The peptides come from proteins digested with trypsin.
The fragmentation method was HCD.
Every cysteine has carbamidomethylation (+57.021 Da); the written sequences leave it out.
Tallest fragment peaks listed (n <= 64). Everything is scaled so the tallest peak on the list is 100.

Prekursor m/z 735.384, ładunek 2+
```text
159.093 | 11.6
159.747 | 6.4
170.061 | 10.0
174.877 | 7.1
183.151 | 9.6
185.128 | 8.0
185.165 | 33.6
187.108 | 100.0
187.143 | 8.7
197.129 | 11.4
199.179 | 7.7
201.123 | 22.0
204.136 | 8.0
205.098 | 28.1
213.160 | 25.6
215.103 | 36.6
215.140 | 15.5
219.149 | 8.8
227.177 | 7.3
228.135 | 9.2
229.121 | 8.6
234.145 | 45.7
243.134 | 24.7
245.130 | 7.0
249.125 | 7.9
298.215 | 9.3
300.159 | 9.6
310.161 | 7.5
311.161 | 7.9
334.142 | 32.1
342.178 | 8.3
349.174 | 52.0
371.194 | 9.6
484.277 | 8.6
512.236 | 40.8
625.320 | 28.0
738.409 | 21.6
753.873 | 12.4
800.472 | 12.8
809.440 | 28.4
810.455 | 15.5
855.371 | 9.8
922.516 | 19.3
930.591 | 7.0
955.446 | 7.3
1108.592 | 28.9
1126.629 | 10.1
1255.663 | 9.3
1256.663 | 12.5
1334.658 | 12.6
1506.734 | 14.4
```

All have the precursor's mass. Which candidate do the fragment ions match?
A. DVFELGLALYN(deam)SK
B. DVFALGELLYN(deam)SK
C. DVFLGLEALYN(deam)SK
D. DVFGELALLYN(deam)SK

D: DVFGELALLYN(deam)SK.

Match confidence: 0.99
Peak identities: {"a2": 187.108, "y3": 349.174, "y2": 234.145, "y4": 512.236, "b2": 215.103, "int. FGE": 334.142, "y10": 1108.592, "y7": 809.440, "int. FG": 205.098, "y5": 625.320, "int. EL": 243.134, "y6": 738.409, "y8": 922.516, "int. EL-28": 215.140, "y11 isotope": 1256.663, "int. GELA": 371.194, "int. LAL": 298.215, "y11": 1255.663, "int. LA": 185.128, "int. LL-28": 199.179, "int. LL": 227.177}